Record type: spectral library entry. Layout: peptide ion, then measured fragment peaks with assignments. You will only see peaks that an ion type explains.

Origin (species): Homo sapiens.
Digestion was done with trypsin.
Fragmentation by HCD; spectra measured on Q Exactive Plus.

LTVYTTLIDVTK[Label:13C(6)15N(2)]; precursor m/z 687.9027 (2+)
155.127 3 y1
173.129 15 int(TV-CO)
187.144 100 a2
197.129 17 b2-H2O
201.123 7 int(TV)
215.139 27 b2
256.175 4 y2
296.197 14 b3-H2O
355.246 4 y3
470.268 6 y4
583.354 6 y5
696.443 4 y6
797.490 12 y7
898.538 15 y8
1061.601 21 y9
1160.669 9 y10
Assignment confidence: 99%

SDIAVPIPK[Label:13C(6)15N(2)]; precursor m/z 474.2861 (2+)
137.117 8 y1-H2O
143.118 6 int(AV-CO)
155.128 9 y1
157.133 5 int(IA-CO)
171.114 6 int(AV)
175.072 19 a2
183.149 10 int(PI-CO)
185.129 13 int(IA)
197.129 4 int(VP)
201.124 30 int(DI-CO)
203.066 25 b2
211.144 8 int(PI)
229.120 7 int(DI)
234.170 10 y2-H2O
252.180 100 y2
268.166 11 int(AVP)
284.196 4 int(IAV)
316.151 16 b3
381.252 5 int(IAVP)
387.190 11 b4
462.318 44 y4
561.386 16 y5
632.423 36 y6
745.509 13 y7
Assignment confidence: 99%

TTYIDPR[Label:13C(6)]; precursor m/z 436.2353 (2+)
136.076 21 imm Y
175.108 21 a2
181.139 8 y1
185.092 15 b2-H2O
203.103 63 b2
261.165 5 y2-NH3
278.192 100 y2
348.156 5 b3-H2O
669.370 12 y5
Assignment confidence: 90%
Also possible: TTYLDPR[Label:13C(6)], 5%

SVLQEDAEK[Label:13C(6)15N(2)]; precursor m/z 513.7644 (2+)
137.117 7 y1-H2O
155.127 13 y1
159.113 100 a2
187.108 35 b2
242.150 9 int(LQ)
355.211 7 y3
470.231 8 y4
599.275 23 y5
709.326 6 y6-H2O
710.306 20 y6-NH3
727.336 21 y6
840.423 45 y7
Assignment confidence: 99%

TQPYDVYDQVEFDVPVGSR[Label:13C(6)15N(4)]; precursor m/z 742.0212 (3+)
185.128 8 y1
229.118 7 int(VE)
230.114 44 b2
244.093 16 int(DQ)
263.156 15 y5²⁺
279.098 16 int(YD)
329.181 11 y3
376.150 36 int(PYD)
407.159 9 int(YDQ)
475.219 21 int(PYDV)
525.303 100 y5
624.372 55 y6
638.283 9 int(PYDVY)
686.320 8 b6-H2O
704.325 22 b6
739.400 32 y7
753.312 17 int(PYDVYD)
886.469 44 y8
1015.510 57 y9
1110.479 10 b9
1114.576 15 y10
Assignment confidence: 99%